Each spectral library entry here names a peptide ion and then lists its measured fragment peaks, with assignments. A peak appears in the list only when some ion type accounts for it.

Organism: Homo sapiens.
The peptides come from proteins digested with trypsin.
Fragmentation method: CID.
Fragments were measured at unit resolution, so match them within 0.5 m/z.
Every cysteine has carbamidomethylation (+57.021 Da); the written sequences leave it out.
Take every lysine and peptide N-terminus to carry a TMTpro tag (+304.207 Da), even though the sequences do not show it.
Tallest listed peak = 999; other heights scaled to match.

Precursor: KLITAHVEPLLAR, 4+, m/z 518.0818
285.2 [65] = y5++
425.1 [799] = b6+++
468.0 [108] = y8++
482.4 [64] = b3++
501.1 [999] = b8+++
532.9 [111] = b4++
568.4 [693] = b5++
569.4 [750] = y5+
570.3 [181] = y5+ isotope
636.9 [340] = b6++
698.4 [358] = y6+
699.4 [130] = y6+ isotope
750.9 [53] = b8++
797.5 [188] = y7+
798.4 [73] = y7+ isotope
Confidence: secure, 99%

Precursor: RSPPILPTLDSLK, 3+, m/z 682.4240
428.3 [226] = b5++
451.3 [999] = y1+
452.3 [255] = y1+ isotope
485.3 [344] = b6++
539.3 [500] = y7++
564.4 [366] = y2+
584.3 [265] = b8++
640.9 [342] = b9++
651.4 [790] = y3+
676.7 [323] = precursor-H2O+++
698.3 [778] = b10++
741.9 [384] = b11++
766.4 [556] = y4+
767.5 [311] = y4+ isotope
798.4 [361] = b12++
855.5 [231] = b5+
968.6 [671] = b6+
969.6 [516] = b6+ isotope
1077.6 [282] = y7+
Confidence: secure, 99%